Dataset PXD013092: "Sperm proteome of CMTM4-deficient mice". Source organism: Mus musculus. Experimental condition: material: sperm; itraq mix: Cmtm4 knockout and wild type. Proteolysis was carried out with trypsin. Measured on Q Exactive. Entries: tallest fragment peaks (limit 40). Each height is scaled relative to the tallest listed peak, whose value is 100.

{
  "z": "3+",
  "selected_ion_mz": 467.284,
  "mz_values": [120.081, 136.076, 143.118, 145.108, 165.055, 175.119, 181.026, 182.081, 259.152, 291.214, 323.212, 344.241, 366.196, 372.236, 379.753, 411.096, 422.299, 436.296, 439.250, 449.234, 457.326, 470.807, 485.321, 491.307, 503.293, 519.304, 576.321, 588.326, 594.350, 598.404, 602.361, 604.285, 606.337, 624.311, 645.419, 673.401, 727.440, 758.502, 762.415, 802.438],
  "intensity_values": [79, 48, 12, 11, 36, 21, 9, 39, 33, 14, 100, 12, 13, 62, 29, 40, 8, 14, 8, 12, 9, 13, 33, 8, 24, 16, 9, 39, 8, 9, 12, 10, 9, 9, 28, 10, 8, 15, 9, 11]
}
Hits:
* [iTRAQ4plex]-NLIIEAVTNLR, probability 99%
PTMs: an iTRAQ 4-plex tag on the N-terminus
Matched intensity: 29%
Source protein: General transcription factor 3C polypeptide 1 (Gtf3c1, Q8K284)
Organism: Mus musculus
Observed mass: 1398.830 Da
Order not shown by the fragments: T8-L10
Interpreted peaks:
175.119,y1
503.293,y4
602.361,y5
673.401,y6
802.438,y7
259.152,b1
372.236,b2
485.321,b3
598.404,b4
727.440,b5
344.241,a2
457.326,a3
145.108,intact tag